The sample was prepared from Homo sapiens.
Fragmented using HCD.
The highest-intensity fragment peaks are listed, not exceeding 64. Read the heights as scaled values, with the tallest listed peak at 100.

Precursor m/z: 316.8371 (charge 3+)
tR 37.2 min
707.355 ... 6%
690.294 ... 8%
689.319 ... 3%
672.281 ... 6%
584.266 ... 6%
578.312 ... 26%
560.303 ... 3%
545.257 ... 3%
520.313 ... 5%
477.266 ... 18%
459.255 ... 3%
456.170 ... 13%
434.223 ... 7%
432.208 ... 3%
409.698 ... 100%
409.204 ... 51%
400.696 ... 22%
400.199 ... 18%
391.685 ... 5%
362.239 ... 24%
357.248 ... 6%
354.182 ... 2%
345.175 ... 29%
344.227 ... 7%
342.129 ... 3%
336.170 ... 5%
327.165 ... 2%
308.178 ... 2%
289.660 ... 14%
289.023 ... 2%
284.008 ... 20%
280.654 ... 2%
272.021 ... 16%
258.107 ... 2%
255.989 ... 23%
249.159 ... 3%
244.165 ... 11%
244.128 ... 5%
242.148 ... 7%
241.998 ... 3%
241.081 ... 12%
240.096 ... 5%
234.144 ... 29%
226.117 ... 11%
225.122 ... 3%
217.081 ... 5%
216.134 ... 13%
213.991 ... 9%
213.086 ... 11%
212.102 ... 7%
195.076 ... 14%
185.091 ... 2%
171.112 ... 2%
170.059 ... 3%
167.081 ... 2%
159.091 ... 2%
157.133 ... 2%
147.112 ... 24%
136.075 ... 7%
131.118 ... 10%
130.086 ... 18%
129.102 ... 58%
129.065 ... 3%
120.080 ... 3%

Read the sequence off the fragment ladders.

Precursor at m/z 316.8371 and 3+, hence neutral mass 947.489 Da.

y series, read from the C-terminus, beginning at water plus a proton (19.018):
y1 147.112: +128.094 = K
y2 234.144: +87.032 = S
y3 362.239: +128.095 = K
y4 477.266: +115.027 = D
y5 578.312: +101.046 = T
y6 707.355: +129.043 = E
From the last y ion up to MH+: 241.14 = tentatively L/I + Q, order unknown

So far the sequence reads [241.14]ETDKSK, with masses in place of the unread parts.

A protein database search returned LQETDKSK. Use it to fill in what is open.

Gap 241.14 -> LQ (241.143)
Peptide mass: 947.492 Da (calculated).

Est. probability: 99%
Peak identities: y1-H2O+ 129.102; y1-NH3+ 130.086; y1+ 147.112; y2-H2O+ 216.134; internal TD 217.081; b2-NH3+ 225.122; y2+ 234.144; internal QE-H2O 240.096; b2+ 242.148; internal DK 244.128; internal QE 258.107; y5-H2O++ 280.654; y5++ 289.660; y3-H2O+ 344.227; y6-H2O++ 345.175; y6++ 354.182; y3+ 362.239; y7-H2O++ 409.204; y7-NH3++ 409.698; internal TDKS 432.208; y4-H2O+ 459.255; y4+ 477.266; y5-H2O+ 560.303; y5+ 578.312; y6+ 707.355